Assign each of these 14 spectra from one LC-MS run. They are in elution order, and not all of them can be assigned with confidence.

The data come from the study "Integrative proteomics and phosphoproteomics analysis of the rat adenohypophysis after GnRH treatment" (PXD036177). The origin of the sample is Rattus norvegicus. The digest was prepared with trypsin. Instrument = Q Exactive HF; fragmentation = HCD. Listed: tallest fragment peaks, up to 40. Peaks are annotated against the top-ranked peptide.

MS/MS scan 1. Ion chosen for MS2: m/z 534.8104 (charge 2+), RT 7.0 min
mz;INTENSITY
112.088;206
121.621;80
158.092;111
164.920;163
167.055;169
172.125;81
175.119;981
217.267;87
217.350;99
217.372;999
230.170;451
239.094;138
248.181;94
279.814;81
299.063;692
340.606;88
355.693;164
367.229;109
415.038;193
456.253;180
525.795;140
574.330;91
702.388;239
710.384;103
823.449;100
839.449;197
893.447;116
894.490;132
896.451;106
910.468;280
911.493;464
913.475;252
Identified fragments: {"175.119": "y1 +R", "574.330": "y5", "702.388": "y6 +Q", "367.229": "b1 +(+229.16)-H", "710.384": "b4 +QTN", "355.693": "b4++", "894.490": "b6 +LA", "158.092": "y1-NH3", "456.253": "y4-NH3", "112.088": "Imm-R-NH3", "230.170": "tag ion"}
Candidate peptides:
#1 (+229.16)-HQTNLAR (confidence 95%)

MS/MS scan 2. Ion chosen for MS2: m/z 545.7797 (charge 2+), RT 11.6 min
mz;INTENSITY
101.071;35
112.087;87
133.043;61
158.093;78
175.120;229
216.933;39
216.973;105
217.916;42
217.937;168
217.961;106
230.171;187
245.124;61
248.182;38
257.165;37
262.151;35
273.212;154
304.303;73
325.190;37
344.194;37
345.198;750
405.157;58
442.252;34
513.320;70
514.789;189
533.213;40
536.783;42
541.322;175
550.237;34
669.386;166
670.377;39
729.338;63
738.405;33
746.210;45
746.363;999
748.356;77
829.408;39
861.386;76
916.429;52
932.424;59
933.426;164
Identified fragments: {"175.120": "y1 +R", "262.151": "y2 +S", "550.237": "y4 +QC(+57.02)", "746.363": "y6 +PV", "345.198": "b1 +(+229.16)-D", "442.252": "b2 +P", "541.322": "b3 +V", "669.386": "b4 +Q", "829.408": "b5 +C(+57.02)", "916.429": "b6 +S", "158.093": "y1-NH3", "245.124": "y2-NH3", "405.157": "y3-NH3", "533.213": "y4-NH3", "729.338": "y6-NH3", "513.320": "a3", "536.783": "p-H2O++", "325.190": "int(PVQ)", "101.071": "Imm-Q", "112.087": "Imm-R-NH3", "133.043": "Imm-C(cam)", "230.171": "tag ion"}
Candidate peptides:
#1 (+229.16)-DPVQC(+57.02)SR (confidence 99%)
Source protein: Parkinson disease protein 7 homolog (Park7, O88767)

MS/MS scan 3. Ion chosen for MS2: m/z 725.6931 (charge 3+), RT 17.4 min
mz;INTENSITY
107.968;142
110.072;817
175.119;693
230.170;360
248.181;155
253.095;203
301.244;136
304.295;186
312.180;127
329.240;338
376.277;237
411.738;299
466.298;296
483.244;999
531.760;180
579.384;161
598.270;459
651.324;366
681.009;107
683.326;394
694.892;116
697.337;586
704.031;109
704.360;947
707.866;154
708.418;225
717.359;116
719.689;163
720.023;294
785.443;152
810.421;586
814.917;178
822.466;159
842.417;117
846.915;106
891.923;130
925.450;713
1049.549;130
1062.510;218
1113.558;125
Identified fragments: {"175.119": "y1 +R", "312.180": "y2 +H", "483.244": "y4 +GN", "598.270": "y5 +D", "697.337": "y6 +V", "810.421": "y7 +I", "925.450": "y8 +D", "1062.510": "y9 +H", "531.760": "y9++", "329.240": "b1 +(+229.16)-V", "466.298": "b2 +H", "579.384": "b3 +L", "708.418": "b4 +E", "822.466": "b5 +N", "411.738": "b5++", "1113.558": "b8 +M(+15.99)GS", "683.326": "b10++ +HD", "846.915": "b13++ +IVD", "301.244": "a1", "704.360": "p-CH4SO+++", "719.689": "p-H2O+++", "720.023": "p-NH3+++", "253.095": "int(HD)", "110.072": "Imm-H", "230.170": "tag ion"}
Candidate peptides:
#1 (+229.16)-VHLENM(+15.99)GSHDIVDGNHR (confidence 99%)

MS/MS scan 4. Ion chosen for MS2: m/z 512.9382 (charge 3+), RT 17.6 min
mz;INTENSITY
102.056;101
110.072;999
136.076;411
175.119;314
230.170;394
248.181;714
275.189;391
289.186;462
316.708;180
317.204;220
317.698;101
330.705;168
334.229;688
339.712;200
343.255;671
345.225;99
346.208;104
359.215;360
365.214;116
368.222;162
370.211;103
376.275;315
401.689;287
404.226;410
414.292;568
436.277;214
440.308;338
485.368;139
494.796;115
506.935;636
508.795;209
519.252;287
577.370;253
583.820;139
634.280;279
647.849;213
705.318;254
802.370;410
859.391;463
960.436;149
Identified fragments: {"175.119": "y1 +R", "404.226": "y4 +GAT", "519.252": "y5 +D", "634.280": "y6 +D", "705.318": "y7 +A", "802.370": "y8 +P", "401.689": "y8++", "859.391": "y9 +G", "960.436": "y10 +T", "343.255": "b1 +(+229.16)-L", "440.308": "b2 +P", "577.370": "b3 +H", "289.186": "b3++", "339.712": "b4++ +T", "368.222": "b5++ +G", "330.705": "b4-H2O++", "359.215": "b5-H2O++", "506.935": "p-H2O+++", "110.072": "Imm-H", "230.170": "tag ion"}
Candidate peptides:
#1 (+229.16)-LPHTGPADDGATR (confidence 99%)
Source protein: Plakophilin 4 (Pkp4, F1M2K6)

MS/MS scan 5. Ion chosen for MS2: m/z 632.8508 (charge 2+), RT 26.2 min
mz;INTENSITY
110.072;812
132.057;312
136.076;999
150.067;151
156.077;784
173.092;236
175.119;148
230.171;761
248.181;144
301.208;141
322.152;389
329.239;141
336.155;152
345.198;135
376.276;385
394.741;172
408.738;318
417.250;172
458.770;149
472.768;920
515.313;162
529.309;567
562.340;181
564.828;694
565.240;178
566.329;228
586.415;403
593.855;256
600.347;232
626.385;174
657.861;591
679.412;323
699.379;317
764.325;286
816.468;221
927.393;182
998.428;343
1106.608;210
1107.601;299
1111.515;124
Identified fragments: {"376.276": "y1 +K(+229.16)", "562.340": "y3 +GE", "301.208": "b1 +(+229.16)-A", "230.171": "tag ion"}
Candidate peptides:
#1 (+229.16)-AWTDGEK(+229.16) (confidence 65%)
#2 (+229.16)-ADTWDAK(+229.16) (confidence 25%)

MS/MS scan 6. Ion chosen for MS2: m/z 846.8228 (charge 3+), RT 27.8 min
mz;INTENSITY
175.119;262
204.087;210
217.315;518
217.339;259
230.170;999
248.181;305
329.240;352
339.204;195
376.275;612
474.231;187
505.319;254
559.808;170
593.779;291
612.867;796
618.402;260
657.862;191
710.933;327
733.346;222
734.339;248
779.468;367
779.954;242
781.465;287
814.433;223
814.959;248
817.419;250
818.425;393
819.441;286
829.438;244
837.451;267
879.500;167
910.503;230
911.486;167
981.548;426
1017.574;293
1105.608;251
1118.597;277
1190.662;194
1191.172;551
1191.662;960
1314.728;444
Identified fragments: {"376.275": "y1 +K(+229.16)", "505.319": "y2 +E", "618.402": "y3 +L", "781.465": "y4 +Y", "910.503": "y5 +E", "981.548": "y6 +A", "1118.597": "y7 +H", "559.808": "y7++", "1314.728": "y9 +PV", "657.862": "y9++", "1105.608": "y14++", "329.240": "b1 +(+229.16)-V", "612.867": "b6++", "710.933": "b8++ +PV", "779.468": "b9++ +H", "879.500": "b11++ +AE", "1017.574": "b13++ +YL", "230.170": "tag ion"}
Candidate peptides:
#1 (+229.16)-VLQC(+57.02)HK(+229.16)PVHAEYLEK(+229.16) (confidence 99%)
Source protein: Diphosphoinositol polyphosphate phosphohydrolase 3-alpha (Nudt11, D3ZYH3)

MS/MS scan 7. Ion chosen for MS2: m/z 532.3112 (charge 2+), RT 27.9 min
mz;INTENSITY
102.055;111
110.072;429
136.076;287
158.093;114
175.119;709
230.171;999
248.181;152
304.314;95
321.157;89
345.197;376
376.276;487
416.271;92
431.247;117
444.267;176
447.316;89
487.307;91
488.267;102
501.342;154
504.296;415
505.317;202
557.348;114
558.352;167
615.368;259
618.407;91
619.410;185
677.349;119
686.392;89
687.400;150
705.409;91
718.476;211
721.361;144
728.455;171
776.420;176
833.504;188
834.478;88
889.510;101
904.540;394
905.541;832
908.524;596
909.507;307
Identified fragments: {"175.119": "y1 +R", "721.361": "y6", "677.349": "b4", "776.420": "b5 +V", "889.510": "b6 +L", "158.093": "y1-NH3", "230.171": "tag ion"}
Candidate peptides:
#1 (+229.16)-ISSC(+57.02)VLR (confidence 75%)
#2 (+229.16)-LNM(+15.99)ATLR (confidence 15%)

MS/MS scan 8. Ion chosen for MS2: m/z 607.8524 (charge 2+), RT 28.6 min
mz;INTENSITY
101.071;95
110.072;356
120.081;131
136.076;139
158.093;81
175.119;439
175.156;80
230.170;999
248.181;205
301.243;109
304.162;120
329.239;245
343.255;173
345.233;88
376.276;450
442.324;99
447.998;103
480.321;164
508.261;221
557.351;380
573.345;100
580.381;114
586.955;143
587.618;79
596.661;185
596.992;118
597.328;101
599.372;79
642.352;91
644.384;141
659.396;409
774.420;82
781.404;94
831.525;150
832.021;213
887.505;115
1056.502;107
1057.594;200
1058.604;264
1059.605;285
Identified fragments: {"175.119": "y1 +R", "642.352": "y6", "573.345": "b3 +(+229.16)-TLE", "644.384": "b4 +A", "158.093": "y1-NH3", "230.170": "tag ion"}
Candidate peptides:
#1 (+229.16)-TLEAPEGIR (confidence 90%)
Source protein: Scm-like with four MBT domains protein 1 (Sfmbt1, Q9JMD2)
Probably co-isolated: (+229.16)-VLDGPEK(+229.16), charge 2, m/z 608.37; its peaks: y1 376.276, b2 442.324, b3 557.351, y4 659.396, y5 774.420, y6 887.505

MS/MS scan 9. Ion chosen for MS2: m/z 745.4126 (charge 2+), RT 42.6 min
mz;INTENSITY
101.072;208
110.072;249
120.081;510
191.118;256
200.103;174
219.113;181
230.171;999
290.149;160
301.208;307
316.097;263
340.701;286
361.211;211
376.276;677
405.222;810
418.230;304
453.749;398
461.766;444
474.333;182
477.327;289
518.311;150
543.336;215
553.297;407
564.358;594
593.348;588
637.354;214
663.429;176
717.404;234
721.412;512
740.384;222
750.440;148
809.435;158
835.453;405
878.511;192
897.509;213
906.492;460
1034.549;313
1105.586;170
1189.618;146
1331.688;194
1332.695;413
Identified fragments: {"376.276": "y1 +K(+229.16)", "477.327": "y2 +T", "637.354": "y3 +C(+57.02)", "750.440": "y4 +L", "897.509": "y5 +F", "1189.618": "y7 +YE", "301.208": "b1 +(+229.16)-A", "740.384": "b4 +YEF", "835.453": "b5-H2O", "120.081": "Imm-F", "230.171": "tag ion"}
Candidate peptides:
#1 (+229.16)-AYEFLC(+57.02)TK(+229.16) (confidence 99%)
Source protein: DnaJ heat shock protein family (Hsp40) member C13 (Dnajc13, A0A8I6AFJ7)

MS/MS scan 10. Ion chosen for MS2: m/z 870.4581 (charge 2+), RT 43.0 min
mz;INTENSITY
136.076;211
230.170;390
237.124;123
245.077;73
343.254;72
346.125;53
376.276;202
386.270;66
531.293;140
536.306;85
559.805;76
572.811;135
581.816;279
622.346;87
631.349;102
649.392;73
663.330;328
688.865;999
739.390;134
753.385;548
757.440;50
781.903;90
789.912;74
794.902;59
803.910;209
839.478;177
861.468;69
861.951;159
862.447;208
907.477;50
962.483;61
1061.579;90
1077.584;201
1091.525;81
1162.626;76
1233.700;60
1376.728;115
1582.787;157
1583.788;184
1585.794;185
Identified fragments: {"376.276": "y1 +K(+229.16)", "536.306": "y2 +C(+57.02)", "649.392": "y3 +L", "907.477": "y5 +EE", "1077.584": "y7 +GL", "663.330": "b4", "962.483": "b7 +GLE", "1091.525": "b8 +E", "861.951": "p-NH3++", "230.170": "tag ion", "862.447": "p-NH3++ 13C"}
Candidate peptides:
#1 (+229.16)-GFNDGLEELC(+57.02)K(+229.16) (confidence 99%)
Source protein: Exocyst complex component 7 (Exoc7, O54922)

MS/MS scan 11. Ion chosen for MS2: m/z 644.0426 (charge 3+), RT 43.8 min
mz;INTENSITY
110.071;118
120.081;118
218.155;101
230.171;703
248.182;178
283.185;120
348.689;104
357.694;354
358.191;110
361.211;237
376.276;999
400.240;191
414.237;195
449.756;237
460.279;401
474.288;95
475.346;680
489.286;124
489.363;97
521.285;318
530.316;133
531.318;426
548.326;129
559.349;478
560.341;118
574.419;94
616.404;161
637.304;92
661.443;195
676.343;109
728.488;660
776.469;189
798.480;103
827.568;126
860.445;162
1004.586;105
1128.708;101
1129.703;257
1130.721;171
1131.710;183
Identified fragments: {"376.276": "y1 +K(+229.16)", "475.346": "y2 +V", "574.419": "y3 +V", "661.443": "y4 +S", "776.469": "y5 +D", "1004.586": "y7 +DL", "357.694": "b4++", "414.237": "b5++ +I", "521.285": "b7++ +VD", "348.689": "b4-H2O++", "110.071": "Imm-H", "230.171": "tag ion"}
Candidate peptides:
#1 (+229.16)-LHSM(+15.99)IVDLDSVVK(+229.16) (confidence 99%)
Source protein: MICOS complex subunit Mic60 (Immt, Q3KR86)

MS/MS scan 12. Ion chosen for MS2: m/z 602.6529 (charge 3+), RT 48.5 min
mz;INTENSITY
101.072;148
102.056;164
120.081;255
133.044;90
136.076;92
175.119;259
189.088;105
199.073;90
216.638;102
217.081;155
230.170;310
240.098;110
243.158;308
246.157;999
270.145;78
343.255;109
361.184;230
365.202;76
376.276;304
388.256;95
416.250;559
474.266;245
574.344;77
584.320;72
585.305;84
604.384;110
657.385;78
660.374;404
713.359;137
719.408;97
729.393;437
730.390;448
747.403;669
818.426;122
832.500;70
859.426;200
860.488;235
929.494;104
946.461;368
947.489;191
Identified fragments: {"175.119": "y1 +R", "246.157": "y2 +A", "361.184": "y3 +D", "474.266": "y4 +L", "730.390": "y6 +QQ", "859.426": "y7 +E", "946.461": "y8 +S", "416.250": "b1 +(+229.16)-W", "660.374": "b3 +PF", "747.403": "b4 +S", "860.488": "b5 +L", "584.320": "y5-H2O", "585.305": "y5-NH3", "713.359": "y6-NH3", "729.393": "b4-H2O", "388.256": "a1", "719.408": "a4", "189.088": "int(SE-CO)", "199.073": "int(SE-H2O)", "217.081": "int(SE)", "101.072": "Imm-Q", "102.056": "Imm-E", "120.081": "Imm-F", "230.170": "tag ion"}
Candidate peptides:
#1 (+229.16)-WPFSLSEQQLDAR (confidence 99%)
Source protein: Sorting nexin-27 (Snx27, Q8K4V4)

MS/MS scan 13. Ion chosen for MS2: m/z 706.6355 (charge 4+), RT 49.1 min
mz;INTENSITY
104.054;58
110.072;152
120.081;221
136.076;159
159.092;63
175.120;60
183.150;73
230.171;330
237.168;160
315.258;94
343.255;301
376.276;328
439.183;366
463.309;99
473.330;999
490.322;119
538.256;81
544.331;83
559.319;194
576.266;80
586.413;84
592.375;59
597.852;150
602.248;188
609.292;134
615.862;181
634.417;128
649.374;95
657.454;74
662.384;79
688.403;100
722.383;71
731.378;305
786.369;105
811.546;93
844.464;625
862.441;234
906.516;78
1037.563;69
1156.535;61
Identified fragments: {"376.276": "y1 +K(+229.16)", "473.330": "y2 +P", "237.168": "y2++", "586.413": "y3 +L", "657.454": "y4 +A", "597.852": "y9++", "731.378": "b5", "844.464": "b6 +L", "439.183": "int(PPED)", "538.256": "int(PPEDV)", "602.248": "int(PIEM(+15.99)D)", "609.292": "int(PPEDVA)", "104.054": "Imm-M", "230.171": "tag ion"}
Candidate peptides:
#1 (+229.16)-EAETALPIEM(+15.99)DLAPPEDVALPK(+229.16) (confidence 90%)
Source protein: Microtubule-associated protein 4 (Map4, Q5M7W5)

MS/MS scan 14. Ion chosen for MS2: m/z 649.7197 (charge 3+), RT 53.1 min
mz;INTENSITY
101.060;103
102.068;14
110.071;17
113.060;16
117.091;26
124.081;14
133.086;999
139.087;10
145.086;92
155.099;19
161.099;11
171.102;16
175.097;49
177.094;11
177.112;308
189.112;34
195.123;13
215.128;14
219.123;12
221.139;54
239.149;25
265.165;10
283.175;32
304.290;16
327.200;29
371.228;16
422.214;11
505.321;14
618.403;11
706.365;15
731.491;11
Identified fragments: {"505.321": "y2 +EK(+229.16)", "618.403": "y3 +L", "731.491": "y4 +L", "706.365": "b4", "422.214": "b5++ +H", "110.071": "Imm-H"}
Candidate peptides:
#1 (+229.16)-EFAEHIFLLLEK(+229.16) (confidence 90%)
Source protein: N-acylneuraminate cytidylyltransferase (Cmas, P69060)